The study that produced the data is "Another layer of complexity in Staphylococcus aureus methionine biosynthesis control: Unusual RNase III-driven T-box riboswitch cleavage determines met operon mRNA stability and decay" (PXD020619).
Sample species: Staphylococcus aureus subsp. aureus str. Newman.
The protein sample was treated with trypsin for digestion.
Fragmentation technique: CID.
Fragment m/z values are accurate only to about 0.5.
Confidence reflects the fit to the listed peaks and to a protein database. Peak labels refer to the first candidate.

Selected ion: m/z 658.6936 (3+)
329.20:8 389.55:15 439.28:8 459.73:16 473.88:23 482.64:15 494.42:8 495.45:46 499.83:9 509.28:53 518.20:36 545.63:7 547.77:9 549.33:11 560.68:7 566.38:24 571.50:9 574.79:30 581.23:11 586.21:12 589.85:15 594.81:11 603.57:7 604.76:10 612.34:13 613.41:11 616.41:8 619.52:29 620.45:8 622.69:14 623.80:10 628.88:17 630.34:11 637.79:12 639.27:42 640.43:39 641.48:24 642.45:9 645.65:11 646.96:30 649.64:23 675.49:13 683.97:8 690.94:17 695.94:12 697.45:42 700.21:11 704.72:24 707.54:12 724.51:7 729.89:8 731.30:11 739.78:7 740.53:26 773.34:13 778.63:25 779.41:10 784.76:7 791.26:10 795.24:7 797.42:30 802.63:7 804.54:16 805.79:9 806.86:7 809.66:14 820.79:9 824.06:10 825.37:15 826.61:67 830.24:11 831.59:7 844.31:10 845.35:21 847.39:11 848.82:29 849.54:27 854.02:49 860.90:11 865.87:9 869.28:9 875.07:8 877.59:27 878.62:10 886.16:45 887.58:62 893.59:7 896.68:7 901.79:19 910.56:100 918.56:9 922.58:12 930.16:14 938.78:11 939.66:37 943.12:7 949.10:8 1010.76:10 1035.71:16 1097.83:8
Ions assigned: 495.45 (y4+); 697.45 (y6+ +MA); 826.61 (y7+ +E); 939.66 (y8+ +I); 1010.76 (y9+ +A); 1097.83 (y10+ +S); 707.54 (b8+); 877.59 (b10+ +AV); 439.28 (b10++); 1035.71 (b12+ +SA); 518.20 (b12++); 574.79 (b13++ +I); 639.27 (b14++ +E); 740.53 (b16++ +MA); 797.42 (b17++ +N); 854.02 (b18++ +L); 910.56 (b19++ +L); 922.58 (y8-NH3+); 943.12 (y19-H2O++); 878.62 (b10+ M+1)
Call: AGNK[+8.0142]GAEAAVSAIEMANLLK[+8.0142], confident
Modified residues: a heavy SILAC label on K4 and a heavy SILAC label on K20 | Monoisotopic mass: 1973.0587 Da | Precursor error: +0.2 ppm | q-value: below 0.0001 | Measured neutral mass: 1973.059 Da | Residues whose order the peaks leave open: A1-A8, A9-V10, M15-A16